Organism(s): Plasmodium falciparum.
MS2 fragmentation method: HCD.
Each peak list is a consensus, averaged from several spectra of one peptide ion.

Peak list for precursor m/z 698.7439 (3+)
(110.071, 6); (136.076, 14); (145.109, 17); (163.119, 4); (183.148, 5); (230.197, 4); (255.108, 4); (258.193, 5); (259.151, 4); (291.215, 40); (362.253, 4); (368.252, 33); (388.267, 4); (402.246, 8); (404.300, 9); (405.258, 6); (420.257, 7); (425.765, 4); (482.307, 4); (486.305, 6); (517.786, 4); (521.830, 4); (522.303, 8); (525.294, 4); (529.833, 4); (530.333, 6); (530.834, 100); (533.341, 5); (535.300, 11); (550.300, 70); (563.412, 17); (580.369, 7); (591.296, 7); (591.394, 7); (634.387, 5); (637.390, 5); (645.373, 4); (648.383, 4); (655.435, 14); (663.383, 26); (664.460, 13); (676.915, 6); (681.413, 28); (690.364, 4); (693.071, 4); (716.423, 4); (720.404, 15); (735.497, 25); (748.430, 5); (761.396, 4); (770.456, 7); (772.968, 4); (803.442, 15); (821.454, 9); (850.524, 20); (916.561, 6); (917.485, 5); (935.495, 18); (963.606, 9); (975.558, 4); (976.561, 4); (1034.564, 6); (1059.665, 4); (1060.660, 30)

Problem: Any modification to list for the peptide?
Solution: Yes. Modification entry: an iTRAQ 4-plex tag on the N-terminus, an iTRAQ 4-plex tag on K14 and an iTRAQ 4-plex tag on K15.

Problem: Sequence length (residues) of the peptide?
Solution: It contains 15 residues.

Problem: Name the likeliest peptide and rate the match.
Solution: (+144.10)-LYELGTNVPLDATK(+144.10)K(+144.10)
Match confidence: secure, 99%

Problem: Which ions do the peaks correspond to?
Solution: immonium Y (136.076), tag ion (145.109), a1 (230.197), b1 (258.193), y1 (291.215), y4++ (368.252), y5++ (425.765), y6++ (482.307), y7-H2O++ (521.830), a3 (522.303), y7++ (530.834), b3 (550.300), y2 (563.412), y8++ (580.369), y9++ (637.390), b4-H2O (645.373), b4 (663.383), y3 (664.460), prec-NH3+++ (693.071), y11++ (716.423), b5 (720.404), y4 (735.497), internal PLDATK(+144.10) (770.456), y12++ (772.968), b6-H2O (803.442), b6 (821.454), y5 (850.524), b7-H2O (917.485), b7 (935.495), y6 (963.606), b8 (1034.564), y7 (1060.660)

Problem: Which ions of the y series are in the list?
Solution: y1, y2, y3, y4, y5, y6, y7, y8, y9, y11 and y12.

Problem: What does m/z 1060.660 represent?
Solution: That's y7 at m/z 1060.660, in other words the last 7 residues (PLDATKK), charge 1+.

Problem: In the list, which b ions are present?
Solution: b1, b3, b4, b5, b6, b7 and b8.